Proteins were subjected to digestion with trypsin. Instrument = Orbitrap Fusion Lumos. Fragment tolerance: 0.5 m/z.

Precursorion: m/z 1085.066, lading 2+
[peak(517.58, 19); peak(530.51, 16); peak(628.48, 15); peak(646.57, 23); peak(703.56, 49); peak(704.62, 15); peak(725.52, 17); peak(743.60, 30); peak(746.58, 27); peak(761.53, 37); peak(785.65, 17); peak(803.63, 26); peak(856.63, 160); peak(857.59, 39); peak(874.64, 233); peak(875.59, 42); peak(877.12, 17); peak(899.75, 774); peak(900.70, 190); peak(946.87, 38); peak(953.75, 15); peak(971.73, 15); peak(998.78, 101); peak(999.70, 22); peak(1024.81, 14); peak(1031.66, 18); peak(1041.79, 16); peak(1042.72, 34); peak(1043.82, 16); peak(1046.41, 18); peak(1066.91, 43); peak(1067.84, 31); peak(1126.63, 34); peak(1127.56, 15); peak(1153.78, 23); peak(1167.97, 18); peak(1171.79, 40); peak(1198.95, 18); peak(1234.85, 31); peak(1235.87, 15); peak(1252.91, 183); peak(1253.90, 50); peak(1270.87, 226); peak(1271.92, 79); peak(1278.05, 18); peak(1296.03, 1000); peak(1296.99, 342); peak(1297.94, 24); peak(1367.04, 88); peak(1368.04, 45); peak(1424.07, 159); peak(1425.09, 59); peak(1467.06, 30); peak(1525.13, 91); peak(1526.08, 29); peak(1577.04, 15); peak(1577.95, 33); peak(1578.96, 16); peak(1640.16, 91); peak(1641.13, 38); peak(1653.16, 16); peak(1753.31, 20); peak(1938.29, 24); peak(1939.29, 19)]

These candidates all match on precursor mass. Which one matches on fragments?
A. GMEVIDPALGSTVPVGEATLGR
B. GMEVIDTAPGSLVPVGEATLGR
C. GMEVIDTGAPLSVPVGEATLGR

Final answer: C, GMEVIDTGAPLSVPVGEATLGR. In terms of matched b and y ions, the counts are 16 for A, 21 for B and 23 for C.

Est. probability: 0.99
Assigned peaks:
1296.03: y13
899.75: y9
1296.99: y13 isotope
874.64: b9
1270.87: b13
900.70: y9 isotope
1252.91: b13-H2O
856.63: b9-H2O
1424.07: y15
998.78: y10
1640.16: y17
1525.13: y16
1367.04: y14
1271.92: b13 isotope
1425.09: y15 isotope
1253.90: b13-H2O isotope
703.56: y7
1066.91: b11-H2O
875.59: b9 isotope
1171.79: b12
1641.13: y17 isotope
1467.06: b15
1526.08: y16 isotope
746.58: b7
803.63: b8
1938.29: b20
1153.78: b12-H2O
646.57: y6
999.70: y10 isotope
517.58: y5
1939.29: b20 isotope
530.51: b5
971.73: b10
704.62: y7 isotope